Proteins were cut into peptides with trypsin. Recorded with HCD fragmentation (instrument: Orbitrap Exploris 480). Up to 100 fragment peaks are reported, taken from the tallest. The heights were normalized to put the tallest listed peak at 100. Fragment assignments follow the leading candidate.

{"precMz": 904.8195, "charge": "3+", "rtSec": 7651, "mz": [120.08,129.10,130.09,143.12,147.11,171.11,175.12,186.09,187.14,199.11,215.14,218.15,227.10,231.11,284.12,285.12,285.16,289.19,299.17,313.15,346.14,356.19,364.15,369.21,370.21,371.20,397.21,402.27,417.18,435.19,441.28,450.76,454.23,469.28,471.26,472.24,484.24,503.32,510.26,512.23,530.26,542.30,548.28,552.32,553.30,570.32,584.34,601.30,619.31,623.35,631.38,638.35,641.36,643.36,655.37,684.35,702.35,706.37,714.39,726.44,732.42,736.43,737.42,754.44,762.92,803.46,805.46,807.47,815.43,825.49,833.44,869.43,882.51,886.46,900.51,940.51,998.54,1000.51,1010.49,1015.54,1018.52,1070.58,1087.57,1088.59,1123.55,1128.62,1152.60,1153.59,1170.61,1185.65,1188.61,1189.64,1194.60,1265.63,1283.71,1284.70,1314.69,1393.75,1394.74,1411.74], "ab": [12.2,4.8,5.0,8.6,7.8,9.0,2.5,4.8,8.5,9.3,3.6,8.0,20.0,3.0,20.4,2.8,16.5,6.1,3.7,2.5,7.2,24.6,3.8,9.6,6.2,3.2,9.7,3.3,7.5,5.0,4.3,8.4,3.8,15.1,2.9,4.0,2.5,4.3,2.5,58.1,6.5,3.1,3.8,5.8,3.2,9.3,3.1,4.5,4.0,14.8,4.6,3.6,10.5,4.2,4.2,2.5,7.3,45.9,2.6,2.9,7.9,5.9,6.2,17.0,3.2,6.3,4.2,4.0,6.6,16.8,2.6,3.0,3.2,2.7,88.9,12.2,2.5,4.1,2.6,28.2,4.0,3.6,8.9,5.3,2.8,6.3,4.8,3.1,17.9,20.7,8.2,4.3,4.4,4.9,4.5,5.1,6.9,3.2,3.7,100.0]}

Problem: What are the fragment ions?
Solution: 147.11 y1 +K, 218.15 y2 +A, 289.19 y3 +A, 402.27 y4 +L, 503.32 y5 +T, 631.38 y6 +Q, 732.42 y7 +T, 803.46 y8 +A, 900.51 y9 +P, 450.76 y9++, 1015.54 y10 +D, 1128.62 y11 +L, 1185.65 y12 +G, 1314.69 y13 +E, 1411.74 y14 +P, 706.37 y14++, 762.92 y15++ +I, 171.11 b2 +AV, 285.16 b3 +N, 356.19 b4 +A, 469.28 b5 +L, 570.32 b6 +T, 641.36 b7 +A, 754.44 b8 +L, 825.49 b9 +A, 940.51 b10 +D, 1087.57 b11 +F, 1188.61 b12 +T, 129.10 y1-H2O, 130.09 y1-NH3, 882.51 y9-H2O, 552.32 b6-H2O, 553.30 b6-NH3, 623.35 b7-H2O, 736.43 b8-H2O, 737.42 b8-NH3, 807.47 b9-H2O, 1170.61 b12-H2O, 1283.71 b13-H2O, 143.12 a2, 441.28 a5, 186.09 int NA, 187.14 int LT-CO, 199.11 int PE-CO, 215.14 int LT, 227.10 int PE, 284.12 int PEG, 299.17 int NAL, 397.21 int IPEG, 435.19 int ADFT, 512.23 int PEGLD, 120.08 imm F

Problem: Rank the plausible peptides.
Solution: AVNALTALADFTIPEGLDPATQTLAAK
Reliability: 99%

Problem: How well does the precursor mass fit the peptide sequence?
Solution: Error in ppm: -0.5 (calculated m/z 904.8200).

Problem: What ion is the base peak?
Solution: The signal at m/z 1411.74 is annotated y14: the last 14 residues (PEGLDPATQTLAAK), charge 1+.